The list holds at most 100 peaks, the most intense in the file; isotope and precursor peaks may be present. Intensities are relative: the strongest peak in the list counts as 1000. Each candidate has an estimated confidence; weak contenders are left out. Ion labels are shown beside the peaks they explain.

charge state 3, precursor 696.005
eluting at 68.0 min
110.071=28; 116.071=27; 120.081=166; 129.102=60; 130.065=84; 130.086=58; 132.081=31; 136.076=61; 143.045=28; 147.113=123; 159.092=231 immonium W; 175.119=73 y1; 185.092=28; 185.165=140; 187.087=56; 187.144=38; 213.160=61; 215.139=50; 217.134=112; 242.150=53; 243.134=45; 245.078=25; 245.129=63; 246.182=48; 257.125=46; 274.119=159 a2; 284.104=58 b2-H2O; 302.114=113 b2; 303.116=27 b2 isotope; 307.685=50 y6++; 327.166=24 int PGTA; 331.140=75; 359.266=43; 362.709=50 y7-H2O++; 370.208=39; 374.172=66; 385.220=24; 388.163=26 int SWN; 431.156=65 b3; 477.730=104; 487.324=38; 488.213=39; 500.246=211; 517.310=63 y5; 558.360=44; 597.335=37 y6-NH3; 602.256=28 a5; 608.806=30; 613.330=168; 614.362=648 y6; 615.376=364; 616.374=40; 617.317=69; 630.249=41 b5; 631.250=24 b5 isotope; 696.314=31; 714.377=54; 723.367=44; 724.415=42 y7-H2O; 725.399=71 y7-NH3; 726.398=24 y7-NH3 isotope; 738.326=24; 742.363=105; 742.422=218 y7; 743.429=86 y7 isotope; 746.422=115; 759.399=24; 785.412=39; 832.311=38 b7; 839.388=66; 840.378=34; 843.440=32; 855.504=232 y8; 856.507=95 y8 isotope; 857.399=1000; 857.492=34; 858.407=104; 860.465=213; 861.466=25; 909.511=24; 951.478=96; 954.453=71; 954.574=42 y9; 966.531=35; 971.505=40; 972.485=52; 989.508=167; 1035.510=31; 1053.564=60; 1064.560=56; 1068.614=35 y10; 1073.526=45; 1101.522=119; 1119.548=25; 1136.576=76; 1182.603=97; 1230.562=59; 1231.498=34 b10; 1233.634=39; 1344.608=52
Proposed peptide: DWEQADSWNVIQPGTAIR
How sure: 99%
Next best: none found
From protein: Methionine--tRNA ligase (metG, A0A857DEP2)
Residues: 480-497
Organism: Dehalobacter restrictus
Neutral mass: 2084.993 Da

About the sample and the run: Sampled organism(s): Dehalobacter restrictus. Protease used: trypsin. Peptides were fragmented with HCD and the spectra were recorded on Orbitrap Exploris 480.